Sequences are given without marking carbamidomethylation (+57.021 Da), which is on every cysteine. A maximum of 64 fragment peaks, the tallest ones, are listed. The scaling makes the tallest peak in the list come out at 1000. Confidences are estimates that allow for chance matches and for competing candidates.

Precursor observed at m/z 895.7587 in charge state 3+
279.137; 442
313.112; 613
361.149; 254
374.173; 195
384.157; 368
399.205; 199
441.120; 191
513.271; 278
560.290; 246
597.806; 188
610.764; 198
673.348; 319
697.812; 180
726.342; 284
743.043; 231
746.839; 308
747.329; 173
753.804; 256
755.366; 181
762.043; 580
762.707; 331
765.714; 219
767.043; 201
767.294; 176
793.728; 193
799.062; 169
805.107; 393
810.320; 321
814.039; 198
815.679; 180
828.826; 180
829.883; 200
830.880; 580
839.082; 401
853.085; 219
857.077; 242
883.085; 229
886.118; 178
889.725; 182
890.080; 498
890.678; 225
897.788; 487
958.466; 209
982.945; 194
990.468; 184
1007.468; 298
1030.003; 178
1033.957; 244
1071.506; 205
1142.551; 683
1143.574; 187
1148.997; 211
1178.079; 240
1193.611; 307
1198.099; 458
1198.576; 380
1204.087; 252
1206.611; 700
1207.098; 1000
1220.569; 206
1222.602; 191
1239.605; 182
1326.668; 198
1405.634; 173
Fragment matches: none
Proposed sequence: not identified

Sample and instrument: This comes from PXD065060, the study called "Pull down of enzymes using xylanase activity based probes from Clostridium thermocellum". Sample: Acetivibrio thermocellus DSM 2360. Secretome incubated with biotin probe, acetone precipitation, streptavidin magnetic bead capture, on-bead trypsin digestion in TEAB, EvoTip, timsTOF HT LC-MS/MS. The sample: strain: DSM 2360; material: secretome; medium: MTC medium with cellobiose. Enzyme used for proteolysis: trypsin. MS instrument: timsTOF HT.